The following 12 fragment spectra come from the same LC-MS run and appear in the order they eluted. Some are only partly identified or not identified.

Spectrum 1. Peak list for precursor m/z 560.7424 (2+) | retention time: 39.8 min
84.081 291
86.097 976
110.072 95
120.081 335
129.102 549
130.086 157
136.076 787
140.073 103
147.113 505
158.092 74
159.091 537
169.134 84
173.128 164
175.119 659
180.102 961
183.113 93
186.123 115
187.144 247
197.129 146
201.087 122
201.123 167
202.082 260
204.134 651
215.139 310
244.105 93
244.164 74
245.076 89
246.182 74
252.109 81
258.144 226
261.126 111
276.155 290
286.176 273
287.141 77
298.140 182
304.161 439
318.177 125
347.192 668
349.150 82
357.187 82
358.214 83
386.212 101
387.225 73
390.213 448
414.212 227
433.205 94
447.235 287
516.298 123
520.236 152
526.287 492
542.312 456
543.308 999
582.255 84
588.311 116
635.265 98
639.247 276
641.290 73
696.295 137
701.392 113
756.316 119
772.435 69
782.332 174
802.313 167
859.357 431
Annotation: immonium L/I = 86.097, immonium Y = 136.076, y1-NH3 = 158.092, y1 = 175.119, b2-CH4SO = 197.129, b2 = 261.126, y2 = 304.161, y4 = 582.255, y5 = 696.295, y6 = 859.357
Best hit: LM[Oxidation]YNYDER isolated at M+1
Match probability: 0.85
Mods: oxidation on M2; Calculated monoisotopic mass: 1118.4703 Da; Bonds covered: 5 of 7; Protein: TonB-dependent receptor (PBR_0283, D8DV04); Organism: Segatella baroniae; Observed mass: 1119.470 Da (M+1 peak)

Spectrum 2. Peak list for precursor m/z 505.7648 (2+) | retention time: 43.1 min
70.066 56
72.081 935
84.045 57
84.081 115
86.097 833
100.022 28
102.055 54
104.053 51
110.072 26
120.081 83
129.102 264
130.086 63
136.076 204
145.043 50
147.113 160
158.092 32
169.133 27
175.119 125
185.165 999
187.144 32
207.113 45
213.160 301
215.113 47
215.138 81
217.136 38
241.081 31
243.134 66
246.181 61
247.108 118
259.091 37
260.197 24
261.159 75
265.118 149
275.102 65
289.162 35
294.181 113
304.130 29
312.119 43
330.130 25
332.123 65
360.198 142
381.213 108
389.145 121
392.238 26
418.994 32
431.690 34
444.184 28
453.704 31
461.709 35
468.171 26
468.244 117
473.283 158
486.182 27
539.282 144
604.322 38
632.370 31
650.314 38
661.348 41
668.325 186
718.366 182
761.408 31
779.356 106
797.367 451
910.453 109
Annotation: immonium V = 72.081, immonium E-H2O = 84.045, immonium K-NH3 = 84.081, immonium L/I = 86.097, immonium E = 102.055, immonium F = 120.081, y1-H2O = 129.102, y1-NH3 = 130.086, y1 = 147.113, a2 = 185.165, b2 = 213.160, internal LE-CO = 215.138, internal EE-H2O = 241.081, internal LE = 243.134, internal EE = 259.091, y2 = 294.181, internal EEA-H2O = 312.119, internal EEA = 330.130, y3 = 381.213, y4 = 468.244, y5 = 539.282, y6-H2O = 650.314, y6 = 668.325, y7-H2O = 779.356, y7 = 797.367, y8 = 910.453
Best hit: VLEEASSFK isolated at M+1
Match probability: 0.99
Mods: none; Calculated monoisotopic mass: 1008.5128 Da; Bonds covered: 8 of 8; Protein: Alpha-glucosidase (PBR_1636, D8DVM9); Organism: Segatella baroniae; Observed mass: 1009.515 Da (M+1 peak)

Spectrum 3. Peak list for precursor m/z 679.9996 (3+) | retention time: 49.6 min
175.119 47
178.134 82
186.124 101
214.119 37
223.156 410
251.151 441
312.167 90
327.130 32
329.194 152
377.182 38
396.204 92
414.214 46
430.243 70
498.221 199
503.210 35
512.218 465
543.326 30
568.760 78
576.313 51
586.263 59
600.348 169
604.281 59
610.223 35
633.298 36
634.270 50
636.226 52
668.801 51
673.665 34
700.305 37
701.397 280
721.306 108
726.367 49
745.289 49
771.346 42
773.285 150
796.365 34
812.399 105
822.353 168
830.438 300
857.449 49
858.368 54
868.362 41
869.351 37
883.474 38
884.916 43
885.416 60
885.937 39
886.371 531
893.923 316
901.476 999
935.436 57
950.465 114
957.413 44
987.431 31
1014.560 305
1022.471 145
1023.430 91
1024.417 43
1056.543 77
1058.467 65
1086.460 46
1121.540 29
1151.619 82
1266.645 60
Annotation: y1 = 175.119, a2 = 223.156, b2 = 251.151, y3-NH3 = 312.167, y3 = 329.194, b3-H2O = 396.204, b3 = 414.214, y4 = 430.243, b9-H2O++ = 503.210, b9++ = 512.218, y5 = 543.326, b10++ = 568.760, y11++ = 576.313, b5 = 586.263, y6 = 600.348, b11++ = 604.281, b12++ = 668.801, precursor-H2O+++ = 673.665, b6 = 700.305, y7 = 701.397, y14++ = 726.367, b7 = 771.346, y16++ = 812.399, y8 = 830.438, b8-H2O = 868.362, b8-NH3 = 869.351, y17-H2O++ = 884.916, y17-NH3++ = 885.416, b8 = 886.371, y17++ = 893.923, y9 = 901.476, y18++ = 950.465, y10 = 1014.560, b9 = 1023.430, y11 = 1151.619, y12 = 1266.645
Best hit: HLYGDNADHIAETGLTPGR isolated at M+1
Match probability: 0.99
Mods: none; Calculated monoisotopic mass: 2035.9712 Da; Bonds covered: 16 of 18; Protein: Putative lipoprotein (PBR_0364, D8DY15); Organism: Segatella baroniae; Observed mass: 2036.977 Da (M+1 peak)

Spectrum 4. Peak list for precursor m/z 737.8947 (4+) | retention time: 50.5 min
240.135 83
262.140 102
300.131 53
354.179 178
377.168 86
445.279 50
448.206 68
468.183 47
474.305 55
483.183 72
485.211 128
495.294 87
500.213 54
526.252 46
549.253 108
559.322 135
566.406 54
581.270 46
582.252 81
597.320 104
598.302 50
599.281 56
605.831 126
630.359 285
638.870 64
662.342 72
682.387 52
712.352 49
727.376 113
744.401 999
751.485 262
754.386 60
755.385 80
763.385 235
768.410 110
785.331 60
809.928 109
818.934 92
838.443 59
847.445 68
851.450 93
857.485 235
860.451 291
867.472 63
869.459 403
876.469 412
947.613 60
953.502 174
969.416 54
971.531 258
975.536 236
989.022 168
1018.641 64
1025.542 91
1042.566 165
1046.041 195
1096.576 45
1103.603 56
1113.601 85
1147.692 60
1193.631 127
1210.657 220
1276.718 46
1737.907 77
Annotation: internal PAA = 240.135, internal NAN = 300.131, internal PAAN = 354.179, y4 = 445.279, b9++ = 474.305, internal PVLGQ = 495.294, internal PVAEE = 526.252, y5 = 559.322, b5 = 566.406, y12-NH3++ = 597.320, y12++ = 605.831, y6 = 630.359, b12++ = 638.870, b13++ = 682.387, y7-NH3 = 727.376, y7 = 744.401, b7 = 751.485, y15-H2O++ = 755.385, b15++ = 768.410, b16-H2O++ = 809.928, b16++ = 818.934, y8 = 857.485, b17-H2O++ = 860.451, b17++ = 869.459, b9 = 947.613, b19++ = 953.502, y9 = 971.531, b20++ = 989.022, b10 = 1018.641, y10-NH3 = 1025.542, y10 = 1042.566, b21++ = 1046.041, y11-NH3 = 1096.576, y11 = 1113.601, b11 = 1147.692, y12-NH3 = 1193.631, y12 = 1210.657, b12 = 1276.718, b17 = 1737.907
Best hit: KKPVLGQPVAEESGDTTPAANINANNAIK isolated at M+1
Match probability: 0.99
Mods: none; Calculated monoisotopic mass: 2946.5411 Da; Bonds covered: 18 of 28; Protein: Methylmalonyl-CoA decarboxylase, gamma subunit (mmdC, D8DWA6); Organism: Segatella baroniae; Observed mass: 2947.550 Da (M+1 peak)

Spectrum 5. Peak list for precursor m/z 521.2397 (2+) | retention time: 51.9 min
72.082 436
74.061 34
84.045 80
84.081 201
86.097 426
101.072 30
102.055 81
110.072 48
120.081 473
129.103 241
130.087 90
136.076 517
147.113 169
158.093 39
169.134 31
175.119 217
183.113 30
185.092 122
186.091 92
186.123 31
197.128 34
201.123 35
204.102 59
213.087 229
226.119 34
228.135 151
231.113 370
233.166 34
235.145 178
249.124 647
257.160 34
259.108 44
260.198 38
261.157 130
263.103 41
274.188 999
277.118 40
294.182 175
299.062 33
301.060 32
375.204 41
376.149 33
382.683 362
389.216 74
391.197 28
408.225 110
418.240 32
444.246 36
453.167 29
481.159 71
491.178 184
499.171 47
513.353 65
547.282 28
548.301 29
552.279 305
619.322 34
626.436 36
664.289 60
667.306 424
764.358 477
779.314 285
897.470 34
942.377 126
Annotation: immonium V = 72.082, immonium E-H2O = 84.045, a1 = 102.055, immonium F = 120.081, immonium Y = 136.076, y1-NH3 = 158.093, y1 = 175.119, internal PD-CO = 185.092, internal PD = 213.087, a2 = 249.124, y2-NH3 = 257.160, b2-H2O = 259.108, y2 = 274.188, b2 = 277.118, internal PDY = 376.149, y6++ = 382.683, y3 = 389.216, internal PDYD = 491.178, y4 = 552.279, y5 = 667.306, y6 = 764.358
Best hit: EFPDYDVR isolated at M+1
Match probability: 0.99
Mods: none; Calculated monoisotopic mass: 1039.4611 Da; Bonds covered: 6 of 7; Protein: ATP-dependent 6-phosphofructokinase (pfkA, D8DW45); Organism: Segatella baroniae; Observed mass: 1040.465 Da (M+1 peak)

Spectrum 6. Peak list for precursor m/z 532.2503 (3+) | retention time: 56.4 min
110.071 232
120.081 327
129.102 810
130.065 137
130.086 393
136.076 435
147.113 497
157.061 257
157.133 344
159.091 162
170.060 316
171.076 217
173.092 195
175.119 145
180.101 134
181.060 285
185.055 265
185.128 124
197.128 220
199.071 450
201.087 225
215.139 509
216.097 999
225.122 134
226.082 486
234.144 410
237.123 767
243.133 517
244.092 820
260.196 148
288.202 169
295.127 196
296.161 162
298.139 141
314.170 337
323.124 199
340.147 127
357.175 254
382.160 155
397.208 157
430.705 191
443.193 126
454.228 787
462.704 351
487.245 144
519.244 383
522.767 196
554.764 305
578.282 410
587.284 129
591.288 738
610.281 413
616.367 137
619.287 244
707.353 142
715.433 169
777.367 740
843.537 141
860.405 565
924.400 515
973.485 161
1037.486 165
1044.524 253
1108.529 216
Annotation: immonium H = 110.071, y1-H2O = 129.102, y1-NH3 = 130.086, immonium Y = 136.076, y1 = 147.113, internal AI-CO = 157.133, immonium W = 159.091, internal EA-CO = 173.092, internal AI = 185.128, internal EA = 201.087, internal EI-CO = 215.139, a2 = 216.097, internal EI-H2O = 225.122, b2-H2O = 226.082, y2 = 234.144, internal EI = 243.133, b2 = 244.092, internal IEA-H2O = 296.161, internal IEA = 314.170, b3-NH3 = 340.147, b3 = 357.175, y3 = 397.208, y7-CH4SO++ = 430.705, y4 = 454.228, y7++ = 462.704, y8-CH4SO++ = 487.245, y8++ = 519.244, y9-CH4SO++ = 522.767, y9++ = 554.764, y10-CH4SO++ = 587.284, y5 = 591.288, y10-H2O++ = 610.281, y10++ = 619.287, y6 = 777.367, y7-CH4SO = 860.405, y7 = 924.400, y8-CH4SO = 973.485, y8 = 1037.486, y9-CH4SO = 1044.524, y9 = 1108.529
Best hit: NEIEAIM[Oxidation]WHGYSK isolated at M+1
Match probability: 0.98
Mods: oxidation on M7; Calculated monoisotopic mass: 1592.7293 Da; Bonds covered: 11 of 12; Protein: Thiol oxidoreductase (PBR_0669, D8DZR2); Organism: Segatella baroniae; Observed mass: 1593.729 Da (M+1 peak)

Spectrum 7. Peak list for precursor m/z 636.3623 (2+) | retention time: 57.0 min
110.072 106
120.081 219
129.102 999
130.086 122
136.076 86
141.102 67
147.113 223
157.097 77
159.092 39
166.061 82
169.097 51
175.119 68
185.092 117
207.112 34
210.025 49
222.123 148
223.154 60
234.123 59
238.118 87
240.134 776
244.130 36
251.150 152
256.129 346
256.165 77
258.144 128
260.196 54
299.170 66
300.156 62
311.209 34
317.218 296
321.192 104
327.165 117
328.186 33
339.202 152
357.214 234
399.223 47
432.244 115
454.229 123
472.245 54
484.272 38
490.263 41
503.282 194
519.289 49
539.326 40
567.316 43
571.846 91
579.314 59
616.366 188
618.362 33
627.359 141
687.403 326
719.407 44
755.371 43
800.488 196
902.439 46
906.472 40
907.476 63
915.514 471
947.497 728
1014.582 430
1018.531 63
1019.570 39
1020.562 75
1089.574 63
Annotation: y1-H2O = 129.102, y1-NH3 = 130.086, y1 = 147.113, b2-H2O = 240.134, internal ALA = 256.165, b2 = 258.144, y2 = 260.196, internal DLA = 300.156, y3 = 317.218, internal VDL = 328.186, b3-H2O = 339.202, b3 = 357.214, internal VDLA = 399.223, y4 = 432.244, b4-H2O = 454.229, b4 = 472.245, y5 = 503.282, b5-H2O = 567.316, y11++ = 571.846, y6 = 616.366, precursor-H2O++ = 627.359, y7 = 687.403, y8 = 800.488, y9 = 915.514, y10 = 1014.582
Best hit: EKVDLALAN[Deamidated]GLK
Match probability: 0.99
Mods: deamidation on N9; Calculated monoisotopic mass: 1270.7133 Da; Mass error: -2.5 ppm; Bonds covered: 11 of 11; Protein: Triosephosphate isomerase (tpiA_2, D8DVS6); Organism: Segatella baroniae; Observed mass: 1270.710 Da

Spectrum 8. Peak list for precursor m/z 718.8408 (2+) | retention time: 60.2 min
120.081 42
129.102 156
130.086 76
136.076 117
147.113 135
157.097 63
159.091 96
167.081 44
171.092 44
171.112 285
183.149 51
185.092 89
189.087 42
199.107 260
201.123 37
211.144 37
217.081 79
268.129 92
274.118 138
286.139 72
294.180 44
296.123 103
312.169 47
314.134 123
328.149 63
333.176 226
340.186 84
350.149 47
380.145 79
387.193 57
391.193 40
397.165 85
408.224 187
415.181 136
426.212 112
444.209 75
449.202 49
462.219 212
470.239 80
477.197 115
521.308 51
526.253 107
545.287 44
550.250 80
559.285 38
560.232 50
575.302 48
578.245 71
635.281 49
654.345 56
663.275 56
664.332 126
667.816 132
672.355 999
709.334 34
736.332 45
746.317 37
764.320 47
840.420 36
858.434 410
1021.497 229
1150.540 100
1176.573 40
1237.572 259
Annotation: y1-H2O = 129.102, y1-NH3 = 130.086, immonium Y = 136.076, y1 = 147.113, internal PS-CO = 157.097, immonium W = 159.091, internal PS-H2O = 167.081, a2 = 171.112, internal PI-CO = 183.149, internal PS = 185.092, internal SE-CO = 189.087, b2 = 199.107, internal PI = 211.144, internal SE = 217.081, b3-H2O = 268.129, b3 = 286.139, internal PSE-H2O = 296.123, internal PSE = 314.134, y3 = 333.176, internal PIE = 340.186, internal YW = 350.149, internal SEY = 380.145, b4 = 415.181, y4-H2O = 444.209, y4 = 462.219, internal PSEY = 477.197, internal PIEGE = 526.253, a5 = 550.250, b5-H2O = 560.232, y5 = 575.302, b5 = 578.245, y6-H2O = 654.345, internal PSEYW = 663.275, y11++ = 667.816, y6 = 672.355, precursor-H2O++ = 709.334, a6 = 736.332, b6-H2O = 746.317, b6 = 764.320, y7-H2O = 840.420, y7 = 858.434, y8 = 1021.497, y9 = 1150.540, y10 = 1237.572
Best hit: TPSEYWPIEGEK isolated at M+1
Match probability: 0.99
Mods: none; Calculated monoisotopic mass: 1434.6667 Da; Bonds covered: 10 of 11; Protein: Arylsulfatase A (ASA) (Cerebroside-sulfatase) (PBR_2530, D8DYN5); Organism: Segatella baroniae; Observed mass: 1435.667 Da (M+1 peak)

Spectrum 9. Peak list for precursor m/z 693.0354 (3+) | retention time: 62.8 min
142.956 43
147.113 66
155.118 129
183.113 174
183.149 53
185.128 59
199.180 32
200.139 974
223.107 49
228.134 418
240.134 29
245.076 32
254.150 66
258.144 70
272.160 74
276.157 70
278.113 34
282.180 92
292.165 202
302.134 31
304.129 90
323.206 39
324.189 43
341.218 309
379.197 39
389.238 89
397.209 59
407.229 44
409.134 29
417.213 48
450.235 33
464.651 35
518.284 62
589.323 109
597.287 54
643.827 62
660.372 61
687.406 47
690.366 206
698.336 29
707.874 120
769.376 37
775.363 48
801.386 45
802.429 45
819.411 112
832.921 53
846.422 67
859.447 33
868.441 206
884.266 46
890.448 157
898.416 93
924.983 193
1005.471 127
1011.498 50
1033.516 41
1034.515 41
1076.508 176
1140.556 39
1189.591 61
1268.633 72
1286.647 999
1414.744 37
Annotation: y1 = 147.113, internal IA = 185.128, a2 = 200.139, b2 = 228.134, internal IAS-H2O = 254.150, y2-H2O = 258.144, internal IAS = 272.160, y2 = 276.157, internal PIA = 282.180, internal YK = 292.165, internal AET = 302.134, b3-H2O = 323.206, b3-NH3 = 324.189, b3 = 341.218, internal SYK = 379.197, y3 = 389.238, internal PIAD = 397.209, internal ASYK = 450.235, y4 = 518.284, y5 = 589.323, internal PIADAE = 597.287, y12++ = 643.827, y6 = 690.366, y13++ = 707.874, y7 = 819.411, y15++ = 832.921, y16++ = 868.441, y8 = 890.448, y17++ = 924.983, y9 = 1005.471, y10 = 1076.508, y11 = 1189.591, y12-H2O = 1268.633, y12 = 1286.647, y13 = 1414.744
Best hit: NLIASYKPIADAETAEIEK isolated at M+1
Match probability: 0.99
Mods: none; Calculated monoisotopic mass: 2075.0787 Da; Bonds covered: 16 of 18; Protein: Peptidyl-dipeptidase Dcp (dcp, D8DSV3); Organism: Segatella baroniae; Observed mass: 2076.084 Da (M+1 peak)

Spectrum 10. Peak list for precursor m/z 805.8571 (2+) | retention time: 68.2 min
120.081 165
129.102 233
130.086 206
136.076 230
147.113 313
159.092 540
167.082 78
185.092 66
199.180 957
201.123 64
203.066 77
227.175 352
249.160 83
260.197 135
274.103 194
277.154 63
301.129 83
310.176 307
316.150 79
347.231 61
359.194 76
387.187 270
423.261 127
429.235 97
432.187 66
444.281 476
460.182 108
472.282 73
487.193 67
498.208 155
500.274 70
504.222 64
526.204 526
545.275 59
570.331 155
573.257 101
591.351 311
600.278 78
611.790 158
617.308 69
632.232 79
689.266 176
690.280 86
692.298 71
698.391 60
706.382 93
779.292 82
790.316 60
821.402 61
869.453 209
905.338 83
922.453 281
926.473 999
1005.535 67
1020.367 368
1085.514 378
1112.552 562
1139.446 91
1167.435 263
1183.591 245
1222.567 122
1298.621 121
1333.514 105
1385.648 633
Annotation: immonium F = 120.081, y1-H2O = 129.102, y1-NH3 = 130.086, immonium Y = 136.076, y1 = 147.113, immonium W = 159.092, internal PS-H2O = 167.082, internal PS = 185.092, internal SI = 201.123, b2 = 203.066, y2 = 260.197, internal HY = 301.129, y3 = 347.231, y4 = 444.281, a4 = 498.208, b4 = 526.204, y5 = 591.351, y10++ = 611.790, b5 = 689.266, y6 = 706.382, b6 = 790.316, y7 = 821.402, b7 = 905.338, y8 = 922.453, b8 = 1020.367, y9 = 1085.514, a9 = 1139.446, b9 = 1167.435, y10 = 1222.567, b11-H2O = 1333.514
Best hit: SS[Formyl]WHYTDDFPSIK
Match probability: 0.30
Other contenders: S[Formyl]SWHYTDDFPSIK (confidence 0.30); [Formyl]-SSWHYTDDFPSIK (confidence 0.25)
The fragments leave the site open.
Protein: Alpha-glucosidase (susB, D8DXY7); Organism: Segatella baroniae; Observed mass: 1609.700 Da

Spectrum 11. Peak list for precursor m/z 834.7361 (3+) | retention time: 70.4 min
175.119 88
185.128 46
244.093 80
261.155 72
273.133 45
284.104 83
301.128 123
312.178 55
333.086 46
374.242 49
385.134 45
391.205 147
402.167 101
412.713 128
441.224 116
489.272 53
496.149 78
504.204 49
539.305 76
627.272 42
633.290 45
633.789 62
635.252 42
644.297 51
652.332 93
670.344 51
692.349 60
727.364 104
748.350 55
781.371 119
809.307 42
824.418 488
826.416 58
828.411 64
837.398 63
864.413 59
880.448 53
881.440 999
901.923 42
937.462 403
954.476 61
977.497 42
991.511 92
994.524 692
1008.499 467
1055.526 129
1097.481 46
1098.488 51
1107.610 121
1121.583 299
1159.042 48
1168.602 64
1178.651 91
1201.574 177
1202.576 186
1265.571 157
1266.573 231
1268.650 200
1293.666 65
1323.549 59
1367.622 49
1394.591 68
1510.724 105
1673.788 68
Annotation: y1 = 175.119, b2 = 185.128, internal NE = 244.093, y2 = 312.178, internal GC[Carbamidomethyl]D = 333.086, y7++ = 412.713, y8++ = 441.224, internal YGC[Carbamidomethyl]D = 496.149, y4 = 539.305, y5 = 670.344, y6 = 727.364, y7 = 824.418, b8 = 828.411, y15++ = 837.398, y8-NH3 = 864.413, y8 = 881.440, y16++ = 901.923, y9-NH3 = 977.497, y9 = 994.524, y10 = 1107.610, y21++ = 1159.042, y11 = 1178.651, y12 = 1293.666, b12 = 1323.549, b13 = 1394.591, y14 = 1510.724, y15 = 1673.788
Best hit: AIGNETLEYGC[Carbamidomethyl]DAILGPGMNLHR isolated at M+1
Match probability: 0.99
Mods: carbamidomethylation on C11; Calculated monoisotopic mass: 2500.1839 Da; Bonds covered: 15 of 22; Protein: Exo-1,4-beta glucosidase (PBR_0352, D8DY03); Organism: Segatella baroniae; Observed mass: 2501.186 Da (M+1 peak)

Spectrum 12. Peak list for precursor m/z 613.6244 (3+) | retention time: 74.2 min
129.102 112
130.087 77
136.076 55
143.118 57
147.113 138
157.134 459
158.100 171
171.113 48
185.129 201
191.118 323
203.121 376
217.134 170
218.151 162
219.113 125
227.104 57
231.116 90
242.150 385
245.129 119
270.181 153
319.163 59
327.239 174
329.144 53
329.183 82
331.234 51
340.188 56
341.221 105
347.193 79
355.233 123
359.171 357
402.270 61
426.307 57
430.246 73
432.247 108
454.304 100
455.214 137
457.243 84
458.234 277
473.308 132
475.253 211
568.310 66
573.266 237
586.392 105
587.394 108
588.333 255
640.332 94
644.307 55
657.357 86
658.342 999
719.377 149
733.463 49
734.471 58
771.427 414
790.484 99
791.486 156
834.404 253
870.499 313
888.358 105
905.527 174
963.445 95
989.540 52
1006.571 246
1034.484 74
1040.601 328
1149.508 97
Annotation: y1-H2O = 129.102, y1-NH3 = 130.087, y1 = 147.113, a2 = 203.121, y2 = 218.151, b2 = 231.116, internal NVD = 329.144, y3-H2O = 329.183, y3 = 347.193, internal PFN = 359.171, y4-H2O = 457.243, y4 = 475.253, internal PFNVD = 573.266, y5 = 588.333, internal PFNVDA = 644.307, y6 = 719.377, y7 = 834.404, y8 = 963.445, y9 = 1034.484, y10 = 1149.508
Best hit: MVPFNVDAEDMIQEAK isolated at M+2
Match probability: 0.98
Mods: none; Calculated monoisotopic mass: 1835.8434 Da; Bonds covered: 11 of 15; Protein: Pyruvate:ferredoxin (Flavodoxin) oxidoreductase (nifJ, D8DWJ0); Organism: Segatella baroniae; Observed mass: 1837.851 Da (M+2 peak)

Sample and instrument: Source species: Segatella baroniae B14. Digestion enzyme: trypsin. Spectra from Q Exactive HF, fragmentation method HCD.